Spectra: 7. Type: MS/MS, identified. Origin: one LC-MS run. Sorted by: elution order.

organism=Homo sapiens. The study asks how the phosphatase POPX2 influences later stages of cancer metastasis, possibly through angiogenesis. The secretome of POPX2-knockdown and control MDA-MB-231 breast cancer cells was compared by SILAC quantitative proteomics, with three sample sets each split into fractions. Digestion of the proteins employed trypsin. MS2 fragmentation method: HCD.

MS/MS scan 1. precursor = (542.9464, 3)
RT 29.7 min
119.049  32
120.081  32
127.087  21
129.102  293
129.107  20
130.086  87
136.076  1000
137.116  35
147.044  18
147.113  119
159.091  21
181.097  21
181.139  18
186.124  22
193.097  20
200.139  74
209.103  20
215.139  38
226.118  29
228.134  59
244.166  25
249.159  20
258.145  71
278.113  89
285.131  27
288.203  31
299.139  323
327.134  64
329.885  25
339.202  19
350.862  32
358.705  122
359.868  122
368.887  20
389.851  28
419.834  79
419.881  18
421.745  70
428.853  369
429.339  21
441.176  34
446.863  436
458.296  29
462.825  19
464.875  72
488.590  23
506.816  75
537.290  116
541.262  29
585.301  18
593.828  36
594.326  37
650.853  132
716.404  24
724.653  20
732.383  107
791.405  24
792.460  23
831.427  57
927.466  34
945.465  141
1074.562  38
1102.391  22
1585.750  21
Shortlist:
#1 YYNLKNDGRQVEK (prob. 0.99)
Error: +0.7 ppm
Species: Homo sapiens
Annotated peaks:
119.049  32 n/a
120.081  32 n/a
127.087  21 n/a
129.102  293 y1-18
129.107  20 n/a
130.086  87 y1-17
136.076  1000 immonium Y
137.116  35 n/a
147.044  18 n/a
147.113  119 y1
159.091  21 n/a
181.097  21 n/a
181.139  18 n/a
186.124  22 n/a
193.097  20 n/a
200.139  74 int. NL-28
209.103  20 n/a
215.139  38 n/a
226.118  29 n/a
228.134  59 int. NL
244.166  25 n/a
249.159  20 n/a
258.145  71 y2-18
278.113  89 int. YN
285.131  27 n/a
288.203  31 n/a
299.139  323 a2
327.134  64 b2
329.885  25 n/a
339.202  19 n/a
350.862  32 n/a
358.705  122 y6^2+
359.868  122 n/a
368.887  20 n/a
389.851  28 n/a
419.834  79 n/a
419.881  18 n/a
421.745  70 n/a
428.853  369 n/a
429.339  21 n/a
441.176  34 b3
446.863  436 n/a
458.296  29 n/a
462.825  19 n/a
464.875  72 n/a
488.590  23 y12^3+
506.816  75 n/a
537.290  116 y9^2+
541.262  29 n/a
585.301  18 n/a
593.828  36 y10^2+
594.326  37 y10^2+ M+1
650.853  132 y11^2+
716.404  24 y6
724.653  20 n/a
732.383  107 y12^2+
791.405  24 n/a
792.460  23 n/a
831.427  57 y7
927.466  34 y8-18
945.465  141 y8
1074.562  38 n/a
1102.391  22 n/a
1585.750  21 n/a

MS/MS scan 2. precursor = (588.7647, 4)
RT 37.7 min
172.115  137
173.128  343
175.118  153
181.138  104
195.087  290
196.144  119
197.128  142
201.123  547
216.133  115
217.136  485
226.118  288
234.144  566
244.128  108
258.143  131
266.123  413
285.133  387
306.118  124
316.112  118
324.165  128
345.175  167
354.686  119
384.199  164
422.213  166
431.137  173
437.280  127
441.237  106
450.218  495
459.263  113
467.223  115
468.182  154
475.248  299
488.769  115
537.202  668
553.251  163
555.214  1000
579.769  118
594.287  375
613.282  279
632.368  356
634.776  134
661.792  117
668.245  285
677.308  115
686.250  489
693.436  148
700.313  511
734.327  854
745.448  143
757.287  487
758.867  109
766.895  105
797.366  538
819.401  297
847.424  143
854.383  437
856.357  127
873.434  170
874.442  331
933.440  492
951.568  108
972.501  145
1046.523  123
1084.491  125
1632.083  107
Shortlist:
#1 HGESGSMAVFHQTQGPSYSESK picked at isotope +1 (prob. 0.90)
Species: Homo sapiens
Annotated peaks:
172.115  137 n/a
173.128  343 n/a
175.118  153 n/a
181.138  104 n/a
195.087  290 b2
196.144  119 n/a
197.128  142 n/a
201.123  547 n/a
216.133  115 y2-18
217.136  485 n/a
226.118  288 n/a
234.144  566 y2
244.128  108 n/a
258.143  131 n/a
266.123  413 int. HQ
285.133  387 int. FH
306.118  124 b3-18
316.112  118 n/a
324.165  128 n/a
345.175  167 y3-18
354.686  119 n/a
384.199  164 int. VFH
422.213  166 n/a
431.137  173 n/a
437.280  127 n/a
441.237  106 n/a
450.218  495 y4
459.263  113 n/a
467.223  115 n/a
468.182  154 b5
475.248  299 n/a
488.769  115 n/a
537.202  668 b6-18
553.251  163 n/a
555.214  1000 b6
579.769  118 n/a
594.287  375 n/a
613.282  279 y5
632.368  356 n/a
634.776  134 b12^2+
661.792  117 n/a
668.245  285 b7-18
677.308  115 n/a
686.250  489 b7
693.436  148 n/a
700.313  511 y6
734.327  854 n/a
745.448  143 n/a
757.287  487 b8
758.867  109 n/a
766.895  105 n/a
797.366  538 y7
819.401  297 n/a
847.424  143 n/a
854.383  437 y8
856.357  127 b9
873.434  170 n/a
874.442  331 n/a
933.440  492 n/a
951.568  108 n/a
972.501  145 n/a
1046.523  123 n/a
1084.491  125 n/a
1632.083  107 n/a

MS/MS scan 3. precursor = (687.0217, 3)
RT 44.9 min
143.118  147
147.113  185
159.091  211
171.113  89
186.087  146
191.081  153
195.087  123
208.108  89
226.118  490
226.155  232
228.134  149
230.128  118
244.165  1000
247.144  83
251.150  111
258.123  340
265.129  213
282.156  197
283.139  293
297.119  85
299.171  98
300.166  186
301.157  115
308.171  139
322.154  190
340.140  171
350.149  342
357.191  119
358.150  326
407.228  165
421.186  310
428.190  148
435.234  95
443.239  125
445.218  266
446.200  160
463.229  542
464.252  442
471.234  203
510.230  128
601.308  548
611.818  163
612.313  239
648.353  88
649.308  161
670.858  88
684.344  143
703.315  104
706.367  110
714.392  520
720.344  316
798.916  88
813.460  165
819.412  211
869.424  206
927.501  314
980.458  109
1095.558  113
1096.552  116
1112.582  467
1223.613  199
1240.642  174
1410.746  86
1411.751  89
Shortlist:
#1 GNKYWAVQGQNVLHGYPK (prob. 0.99)
Error: -0.1 ppm
Species: Homo sapiens
Annotated peaks:
143.118  147 int. AV-28
147.113  185 y1
159.091  211 immonium W
171.113  89 int. AV
186.087  146 int. QG
191.081  153 n/a
195.087  123 int. HG
208.108  89 n/a
226.118  490 n/a
226.155  232 y2-18
228.134  149 int. VQ
230.128  118 int. WA-28
244.165  1000 y2
247.144  83 n/a
251.150  111 int. LH
258.123  340 int. WA
265.129  213 n/a
282.156  197 b3-18
283.139  293 b3-17
297.119  85 n/a
299.171  98 int. AVQ
300.166  186 b3
301.157  115 y5^2+
308.171  139 int. LHG
322.154  190 int. YW-28
340.140  171 n/a
350.149  342 int. YW
357.191  119 int. WAV
358.150  326 int. HGY
407.228  165 y3
421.186  310 int. YWA
428.190  148 int. QGQN
435.234  95 a4
443.239  125 n/a
445.218  266 b4-18
446.200  160 b4-17
463.229  542 b4
464.252  442 y4
471.234  203 int. LHGY
510.230  128 n/a
601.308  548 y5
611.818  163 n/a
612.313  239 y11-17^2+
648.353  88 n/a
649.308  161 b5
670.858  88 n/a
684.344  143 n/a
703.315  104 b6-17
706.367  110 n/a
714.392  520 y6
720.344  316 b6
798.916  88 y14^2+
813.460  165 y7
819.412  211 b7
869.424  206 n/a
927.501  314 y8
980.458  109 n/a
1095.558  113 y10-17
1096.552  116 y10-17 M+1
1112.582  467 y10
1223.613  199 y11-17
1240.642  174 y11
1410.746  86 y13
1411.751  89 y13 M+1

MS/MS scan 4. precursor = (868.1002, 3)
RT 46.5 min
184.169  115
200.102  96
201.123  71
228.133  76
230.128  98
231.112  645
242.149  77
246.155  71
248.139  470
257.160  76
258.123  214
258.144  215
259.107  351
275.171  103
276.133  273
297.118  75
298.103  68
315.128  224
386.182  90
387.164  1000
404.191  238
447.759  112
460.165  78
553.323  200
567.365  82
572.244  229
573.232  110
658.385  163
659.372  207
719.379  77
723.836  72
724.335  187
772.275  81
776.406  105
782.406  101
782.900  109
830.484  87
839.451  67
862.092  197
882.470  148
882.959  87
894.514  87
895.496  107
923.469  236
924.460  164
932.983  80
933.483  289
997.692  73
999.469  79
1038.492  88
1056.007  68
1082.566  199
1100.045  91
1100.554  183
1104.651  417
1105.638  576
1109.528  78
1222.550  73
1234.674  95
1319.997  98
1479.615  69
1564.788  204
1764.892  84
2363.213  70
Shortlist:
#1 QFQADFTSLSDQEPLHVAQ(deam)ALQK (prob. 0.95)
Error: +2.9 ppm
Species: Homo sapiens
Annotated peaks:
184.169  115 n/a
200.102  96 int. QA
201.123  71 int. SL
228.133  76 n/a
230.128  98 n/a
231.112  645 n/a
242.149  77 int. LQ
246.155  71 n/a
248.139  470 a2
257.160  76 y2-18
258.123  214 b2-18
258.144  215 y2-17
259.107  351 b2-17
275.171  103 y2
276.133  273 b2
297.118  75 n/a
298.103  68 n/a
315.128  224 int. QAD
386.182  90 b3-18
387.164  1000 b3-17
404.191  238 b3
447.759  112 n/a
460.165  78 int. SDQE
553.323  200 y10^2+
567.365  82 n/a
572.244  229 b5-18
573.232  110 b5-17
658.385  163 n/a
659.372  207 y6
719.379  77 n/a
723.836  72 n/a
724.335  187 n/a
772.275  81 n/a
776.406  105 n/a
782.406  101 n/a
782.900  109 y14^2+
830.484  87 n/a
839.451  67 y15^2+
862.092  197 precursor-18^3+
882.470  148 n/a
882.959  87 y16^2+
894.514  87 n/a
895.496  107 y8
923.469  236 n/a
924.460  164 n/a
932.983  80 n/a
933.483  289 y17^2+
997.692  73 n/a
999.469  79 b18-17^2+
1038.492  88 b9
1056.007  68 y19-17^2+
1082.566  199 n/a
1100.045  91 y20^2+
1100.554  183 y20^2+ M+1
1104.651  417 n/a
1105.638  576 y10
1109.528  78 n/a
1222.550  73 b11-18
1234.674  95 y11
1319.997  98 n/a
1479.615  69 b13-18
1564.788  204 y14
1764.892  84 y16
2363.213  70 n/a

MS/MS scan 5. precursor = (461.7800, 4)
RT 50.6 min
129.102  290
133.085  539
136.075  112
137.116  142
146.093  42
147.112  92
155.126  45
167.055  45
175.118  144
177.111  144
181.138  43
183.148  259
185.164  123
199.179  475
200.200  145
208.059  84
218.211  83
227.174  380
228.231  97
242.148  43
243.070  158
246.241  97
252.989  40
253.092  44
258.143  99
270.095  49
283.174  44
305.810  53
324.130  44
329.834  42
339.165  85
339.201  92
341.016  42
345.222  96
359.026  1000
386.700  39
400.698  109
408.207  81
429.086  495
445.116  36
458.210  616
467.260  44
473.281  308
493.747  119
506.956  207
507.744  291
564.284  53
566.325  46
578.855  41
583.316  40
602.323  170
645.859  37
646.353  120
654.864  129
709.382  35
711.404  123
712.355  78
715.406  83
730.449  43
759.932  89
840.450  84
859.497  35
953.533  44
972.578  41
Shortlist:
#1 ILVPIQQVLKEGHLEK (prob. 0.99)
Error: -1.2 ppm
Species: Homo sapiens
Annotated peaks:
129.102  290 y1-18
133.085  539 n/a
136.075  112 n/a
137.116  142 n/a
146.093  42 n/a
147.112  92 y1
155.126  45 n/a
167.055  45 n/a
175.118  144 n/a
177.111  144 n/a
181.138  43 n/a
183.148  259 n/a
185.164  123 n/a
199.179  475 a2
200.200  145 n/a
208.059  84 n/a
218.211  83 n/a
227.174  380 b2
228.231  97 n/a
242.148  43 n/a
243.070  158 n/a
246.241  97 n/a
252.989  40 n/a
253.092  44 n/a
258.143  99 y2-18
270.095  49 n/a
283.174  44 n/a
305.810  53 n/a
324.130  44 int. EGH
329.834  42 n/a
339.165  85 n/a
339.201  92 int. PIQ
341.016  42 n/a
345.222  96 n/a
359.026  1000 n/a
386.700  39 n/a
400.698  109 n/a
408.207  81 n/a
429.086  495 n/a
445.116  36 n/a
458.210  616 n/a
467.260  44 int. PIQQ
473.281  308 n/a
493.747  119 n/a
506.956  207 y13^3+
507.744  291 n/a
564.284  53 n/a
566.325  46 int. PIQQV
578.855  41 n/a
583.316  40 y5
602.323  170 n/a
645.859  37 y11-18^2+
646.353  120 y11-17^2+
654.864  129 y11^2+
709.382  35 n/a
711.404  123 y12^2+
712.355  78 y6
715.406  83 n/a
730.449  43 n/a
759.932  89 y13^2+
840.450  84 y7
859.497  35 n/a
953.533  44 y8
972.578  41 n/a

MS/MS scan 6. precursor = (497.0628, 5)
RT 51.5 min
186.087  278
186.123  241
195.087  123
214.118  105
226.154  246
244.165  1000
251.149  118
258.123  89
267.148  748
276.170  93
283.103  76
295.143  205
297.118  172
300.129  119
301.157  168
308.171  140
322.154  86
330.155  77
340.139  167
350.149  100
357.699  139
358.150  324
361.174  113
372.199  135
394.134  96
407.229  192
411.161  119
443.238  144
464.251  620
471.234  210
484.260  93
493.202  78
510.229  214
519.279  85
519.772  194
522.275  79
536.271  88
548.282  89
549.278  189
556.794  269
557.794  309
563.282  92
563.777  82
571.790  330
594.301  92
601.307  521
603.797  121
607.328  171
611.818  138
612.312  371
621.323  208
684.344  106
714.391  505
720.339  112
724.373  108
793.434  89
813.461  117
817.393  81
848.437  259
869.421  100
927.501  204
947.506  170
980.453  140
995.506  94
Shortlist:
#1 FFKGNKYWAVQGQNVLHGYPK (prob. 0.99)
Error: +0.9 ppm
Species: Homo sapiens
Annotated peaks:
186.087  278 int. QG
186.123  241 int. KG
195.087  123 int. HG
214.118  105 int. NV
226.154  246 y2-18
244.165  1000 y2
251.149  118 int. LH
258.123  89 int. WA
267.148  748 a2
276.170  93 int. FK
283.103  76 n/a
295.143  205 b2
297.118  172 n/a
300.129  119 int. GQN
301.157  168 y5^2+
308.171  140 int. LHG
322.154  86 int. YW-28
330.155  77 n/a
340.139  167 n/a
350.149  100 int. YW
357.699  139 y6^2+
358.150  324 int. HGY
361.174  113 n/a
372.199  135 n/a
394.134  96 n/a
407.229  192 y3
411.161  119 n/a
443.238  144 b7^2+
464.251  620 y4
471.234  210 int. LHGY
484.260  93 n/a
493.202  78 n/a
510.229  214 n/a
519.279  85 n/a
519.772  194 y9-17^2+
522.275  79 n/a
536.271  88 b8^2+
548.282  89 y10-17^2+
549.278  189 int. KYWA
556.794  269 y10^2+
557.794  309 n/a
563.282  92 b9-17^2+
563.777  82 n/a
571.790  330 b9^2+
594.301  92 b5
601.307  521 y5
603.797  121 n/a
607.328  171 n/a
611.818  138 n/a
612.312  371 n/a
621.323  208 b10^2+
684.344  106 n/a
714.391  505 y6
720.339  112 n/a
724.373  108 n/a
793.434  89 n/a
813.461  117 y7
817.393  81 n/a
848.437  259 n/a
869.421  100 n/a
927.501  204 y8
947.506  170 n/a
980.453  140 n/a
995.506  94 n/a

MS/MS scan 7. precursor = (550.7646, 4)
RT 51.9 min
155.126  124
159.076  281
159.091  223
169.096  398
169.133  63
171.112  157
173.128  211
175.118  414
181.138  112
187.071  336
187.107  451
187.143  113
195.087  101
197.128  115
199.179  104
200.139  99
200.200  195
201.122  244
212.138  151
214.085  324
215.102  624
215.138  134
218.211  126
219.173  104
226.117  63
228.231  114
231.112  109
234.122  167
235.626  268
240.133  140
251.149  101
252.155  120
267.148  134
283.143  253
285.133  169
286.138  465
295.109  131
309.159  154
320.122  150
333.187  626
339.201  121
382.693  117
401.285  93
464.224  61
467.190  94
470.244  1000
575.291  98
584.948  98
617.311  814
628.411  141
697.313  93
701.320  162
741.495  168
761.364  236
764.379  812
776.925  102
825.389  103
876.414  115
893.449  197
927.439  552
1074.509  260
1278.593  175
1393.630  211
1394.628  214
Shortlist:
#1 VDAVFM(ox)KDGFFYFFHGTR (prob. 0.99)
Error: +2.0 ppm
Species: Homo sapiens
Annotated peaks:
155.126  124 n/a
159.076  281 int. GT
159.091  223 n/a
169.096  398 n/a
169.133  63 n/a
171.112  157 int. AV
173.128  211 n/a
175.118  414 y1
181.138  112 n/a
187.071  336 int. DA
187.107  451 a2
187.143  113 n/a
195.087  101 int. HG
197.128  115 n/a
199.179  104 n/a
200.139  99 n/a
200.200  195 n/a
201.122  244 n/a
212.138  151 n/a
214.085  324 n/a
215.102  624 b2
215.138  134 n/a
218.211  126 n/a
219.173  104 n/a
226.117  63 n/a
228.231  114 n/a
231.112  109 n/a
234.122  167 n/a
235.626  268 y4^2+
240.133  140 n/a
251.149  101 n/a
252.155  120 n/a
267.148  134 n/a
283.143  253 n/a
285.133  169 int. FH
286.138  465 b3
295.109  131 int. FM(ox)
309.159  154 y5^2+
320.122  150 int. DGF
333.187  626 y3
339.201  121 n/a
382.693  117 y6^2+
401.285  93 n/a
464.224  61 y7^2+
467.190  94 int. DGFF
470.244  1000 y4
575.291  98 n/a
584.948  98 n/a
617.311  814 y5
628.411  141 n/a
697.313  93 y11^2+
701.320  162 n/a
741.495  168 n/a
761.364  236 y12^2+
764.379  812 y6
776.925  102 n/a
825.389  103 n/a
876.414  115 n/a
893.449  197 n/a
927.439  552 y7
1074.509  260 y8
1278.593  175 y10
1393.630  211 y11
1394.628  214 y11 M+1